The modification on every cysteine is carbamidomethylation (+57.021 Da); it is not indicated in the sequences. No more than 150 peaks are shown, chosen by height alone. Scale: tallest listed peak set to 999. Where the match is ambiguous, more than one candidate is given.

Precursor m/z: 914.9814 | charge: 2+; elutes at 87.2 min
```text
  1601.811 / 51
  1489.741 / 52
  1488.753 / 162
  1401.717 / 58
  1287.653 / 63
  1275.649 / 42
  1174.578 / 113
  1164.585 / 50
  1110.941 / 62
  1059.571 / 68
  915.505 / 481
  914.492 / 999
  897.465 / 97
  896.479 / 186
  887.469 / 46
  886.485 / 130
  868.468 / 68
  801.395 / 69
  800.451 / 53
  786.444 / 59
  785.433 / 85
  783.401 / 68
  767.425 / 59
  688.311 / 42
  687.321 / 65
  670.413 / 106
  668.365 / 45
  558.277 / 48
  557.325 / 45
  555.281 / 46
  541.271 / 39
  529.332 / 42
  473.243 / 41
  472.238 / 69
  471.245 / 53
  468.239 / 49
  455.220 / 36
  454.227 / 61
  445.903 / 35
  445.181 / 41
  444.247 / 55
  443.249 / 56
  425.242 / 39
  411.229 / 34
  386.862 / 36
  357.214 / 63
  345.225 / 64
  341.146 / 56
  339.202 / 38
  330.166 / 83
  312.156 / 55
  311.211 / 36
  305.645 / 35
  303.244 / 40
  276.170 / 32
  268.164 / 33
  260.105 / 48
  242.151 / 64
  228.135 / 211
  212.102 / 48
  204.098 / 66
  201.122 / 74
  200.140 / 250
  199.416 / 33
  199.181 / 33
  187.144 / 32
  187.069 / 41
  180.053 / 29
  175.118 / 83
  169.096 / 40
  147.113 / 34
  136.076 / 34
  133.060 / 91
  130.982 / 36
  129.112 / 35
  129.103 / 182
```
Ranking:
1. NIISNLDCVNEVIGIR (confidence 99%)
PTMs: only the fixed ones | Precursor error: -1.7 ppm | Intensity explained: 20% | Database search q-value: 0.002 | Peptide ends: one end was not made by the enzyme | Order not fixed by the main ion series: N1-I2, C8-V9, N10-I13, G14-I15
Peak identities: 200.140 -> a2; 228.135 -> b2; 1488.753 -> y13; 1174.578 -> y10; 175.118 -> y1; 1059.571 -> y9; 345.225 -> y3; 1287.653 -> y11; 1401.717 -> y12; 800.451 -> y7; 1601.811 -> y14; 129.112 -> Imm-R; 411.229 -> b4-17

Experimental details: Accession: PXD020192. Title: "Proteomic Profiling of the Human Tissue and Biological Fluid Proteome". Taxon: Homo sapiens. Experimental condition: material: medulla oblongata; clinical group: normal. Proteins were digested with trypsin. Spectra were acquired by HCD fragmentation; the instrument was Q Exactive HF.